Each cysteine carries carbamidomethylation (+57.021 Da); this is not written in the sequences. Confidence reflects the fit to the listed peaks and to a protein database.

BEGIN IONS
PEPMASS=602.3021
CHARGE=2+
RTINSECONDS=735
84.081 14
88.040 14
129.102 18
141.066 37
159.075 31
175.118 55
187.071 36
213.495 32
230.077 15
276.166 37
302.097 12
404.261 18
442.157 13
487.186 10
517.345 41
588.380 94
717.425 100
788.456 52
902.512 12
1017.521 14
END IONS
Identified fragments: 175.118 y1; 276.166 y2; 404.261 y3; 517.345 y4; 588.380 y5; 717.425 y6; 788.456 y7; 902.512 y8; 1017.521 y9; 187.071 b2; 302.097 b3; 159.075 a2; 230.077 internal-DN; 84.081 immonium K-NH3; 88.040 immonium D
Best hit: ADDNAEALKTR (secure)
Chemical formula: C48H82N16O20
Monoisotopic mass: 1202.5891 Da
Mass error: +0.4 ppm
Explained intensity: 83%
Bond coverage: 9 of 10
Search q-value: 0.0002
Residues the ladder does not order: A1-D2

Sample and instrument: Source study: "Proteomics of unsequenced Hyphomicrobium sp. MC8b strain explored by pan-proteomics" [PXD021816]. Sample source (organism): Hyphomicrobium sp. MC8b. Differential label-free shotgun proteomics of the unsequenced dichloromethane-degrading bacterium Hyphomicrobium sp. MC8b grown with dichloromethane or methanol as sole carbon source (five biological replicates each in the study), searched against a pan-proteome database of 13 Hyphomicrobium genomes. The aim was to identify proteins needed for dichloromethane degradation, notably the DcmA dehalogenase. Experimental condition: strain: MC8b; material: cells; medium: mineral minimal medium; time: exponential phase; genome: PRJEB40967. Digested with trypsin. Instrument of acquisition: Q Exactive HF.